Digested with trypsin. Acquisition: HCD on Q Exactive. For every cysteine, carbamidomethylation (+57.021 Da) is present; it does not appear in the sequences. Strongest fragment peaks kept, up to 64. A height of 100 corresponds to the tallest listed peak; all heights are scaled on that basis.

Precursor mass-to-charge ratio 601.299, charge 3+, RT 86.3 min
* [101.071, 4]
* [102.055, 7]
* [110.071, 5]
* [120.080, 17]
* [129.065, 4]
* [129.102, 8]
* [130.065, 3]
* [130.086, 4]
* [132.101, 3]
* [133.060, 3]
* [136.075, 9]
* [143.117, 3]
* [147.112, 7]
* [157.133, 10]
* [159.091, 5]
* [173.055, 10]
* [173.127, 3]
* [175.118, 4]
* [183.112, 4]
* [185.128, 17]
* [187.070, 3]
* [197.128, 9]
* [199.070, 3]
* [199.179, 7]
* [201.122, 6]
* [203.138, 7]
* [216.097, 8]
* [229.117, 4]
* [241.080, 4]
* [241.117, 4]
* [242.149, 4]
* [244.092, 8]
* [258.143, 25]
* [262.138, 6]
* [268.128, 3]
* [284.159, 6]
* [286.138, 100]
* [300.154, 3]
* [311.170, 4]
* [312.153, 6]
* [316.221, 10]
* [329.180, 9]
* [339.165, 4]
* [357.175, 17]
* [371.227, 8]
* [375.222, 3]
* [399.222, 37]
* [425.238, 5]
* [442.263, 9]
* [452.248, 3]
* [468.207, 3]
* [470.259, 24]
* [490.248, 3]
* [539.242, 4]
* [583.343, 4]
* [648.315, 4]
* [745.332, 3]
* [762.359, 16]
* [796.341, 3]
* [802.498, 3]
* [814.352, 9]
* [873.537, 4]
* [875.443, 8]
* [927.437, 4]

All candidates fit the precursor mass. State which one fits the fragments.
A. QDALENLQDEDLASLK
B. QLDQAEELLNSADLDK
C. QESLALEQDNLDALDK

B

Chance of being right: 99%
Peaks accounted for:
a1 101.07
imm E 102.06
y1-H2O 129.10
y1-NH3 130.09
y1 147.11
b2 242.15
y2 262.14
internal ADL 300.15
a3 329.18
b3-H2O 339.17
b3 357.18
y3 375.22
b4-NH3 468.21
internal ELLN 470.26
y4 490.25
b5-NH3 539.24
y6 648.32
y7-NH3 745.33
y7 762.36
b7-H2O 796.34
b7 814.35
y8 875.44
b8 927.44